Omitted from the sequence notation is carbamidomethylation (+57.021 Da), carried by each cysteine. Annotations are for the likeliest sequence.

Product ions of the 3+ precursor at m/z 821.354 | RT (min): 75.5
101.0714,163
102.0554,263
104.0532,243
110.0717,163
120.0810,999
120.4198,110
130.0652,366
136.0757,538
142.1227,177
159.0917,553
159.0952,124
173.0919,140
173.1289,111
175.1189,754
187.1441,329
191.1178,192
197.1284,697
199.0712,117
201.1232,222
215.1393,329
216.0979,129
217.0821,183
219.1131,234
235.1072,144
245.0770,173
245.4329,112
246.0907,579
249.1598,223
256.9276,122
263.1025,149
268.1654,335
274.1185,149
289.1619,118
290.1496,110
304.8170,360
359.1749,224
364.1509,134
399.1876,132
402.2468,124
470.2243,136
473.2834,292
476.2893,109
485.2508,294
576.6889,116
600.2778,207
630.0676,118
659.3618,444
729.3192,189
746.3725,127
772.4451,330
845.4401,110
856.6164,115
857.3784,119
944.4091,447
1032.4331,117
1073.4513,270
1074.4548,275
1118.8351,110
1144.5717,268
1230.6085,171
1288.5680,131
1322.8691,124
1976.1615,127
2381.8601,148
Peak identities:
* 175.1189 = y1
* 485.2508 = y3
* 600.2778 = y4
* 729.3192 = y5
* 857.3784 = y6
* 944.4091 = y7
* 1073.4513 = y8
* 246.0907 = b2
* 359.1749 = b3
* 364.1509 = int(TFD)
* 101.0714 = imm Q
* 102.0554 = imm E
* 104.0532 = imm M
* 120.0810 = imm F
* 136.0757 = imm Y
* 1074.4548 = y8+i
Plausible peptides:
1. MNIYTFDFDEIESQEDFYR (near certain)
Modifications: none
Share of listed intensity explained: 37%
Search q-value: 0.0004
Precursor neutral mass: 2461.040 Da
Residues whose order the peaks leave open: M1-N2, Y4-I11, F17-Y18

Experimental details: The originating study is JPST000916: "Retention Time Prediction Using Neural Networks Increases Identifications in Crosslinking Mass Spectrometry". The sample material stems from Escherichia coli. Sample conditions: strain: K-12 BW25113; material: cell lysate (soluble high molecular weight proteome); treatment: crosslinked with disuccinimidyl suberate; extract: SEC fractions pooled, SCX and hSAX fractionation; fraction: SCX 18, hSAX 10. The peptides result from digestion with trypsin. These spectra were measured on Q Exactive.